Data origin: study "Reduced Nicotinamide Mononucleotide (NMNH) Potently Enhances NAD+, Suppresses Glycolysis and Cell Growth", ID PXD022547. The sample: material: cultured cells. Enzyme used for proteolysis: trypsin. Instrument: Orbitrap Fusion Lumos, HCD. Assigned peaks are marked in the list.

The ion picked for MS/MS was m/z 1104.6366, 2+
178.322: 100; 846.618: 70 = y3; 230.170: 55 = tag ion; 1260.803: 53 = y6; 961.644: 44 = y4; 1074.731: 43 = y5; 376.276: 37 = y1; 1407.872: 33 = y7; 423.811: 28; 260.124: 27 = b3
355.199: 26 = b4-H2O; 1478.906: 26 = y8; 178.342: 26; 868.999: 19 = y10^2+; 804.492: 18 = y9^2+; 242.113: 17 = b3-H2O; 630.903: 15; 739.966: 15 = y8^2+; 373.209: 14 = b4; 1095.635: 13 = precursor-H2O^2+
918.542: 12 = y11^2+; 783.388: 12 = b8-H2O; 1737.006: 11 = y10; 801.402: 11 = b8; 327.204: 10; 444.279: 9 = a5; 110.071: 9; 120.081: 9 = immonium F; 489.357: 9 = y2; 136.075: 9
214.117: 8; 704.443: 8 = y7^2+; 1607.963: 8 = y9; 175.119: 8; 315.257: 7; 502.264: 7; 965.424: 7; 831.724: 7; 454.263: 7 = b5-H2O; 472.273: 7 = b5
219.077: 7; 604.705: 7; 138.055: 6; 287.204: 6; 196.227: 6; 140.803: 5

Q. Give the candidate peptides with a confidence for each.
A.
  TGTLVEEAFWIDK[TMT6plex]IK[TMT6plex] [firm, 99%]

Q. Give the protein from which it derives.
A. Apoptotic chromatin condensation inducer in the nucleus (ACIN1, Q9UKV3), residues 1035 to 1049.

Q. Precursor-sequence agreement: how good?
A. Referenced to the computed m/z of 1104.6377, the error is -1.0 ppm.

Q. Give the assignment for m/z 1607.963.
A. At m/z 1607.963 the ion is y9, which denotes the last 9 residues (EAFWIDKIK), charge 1+.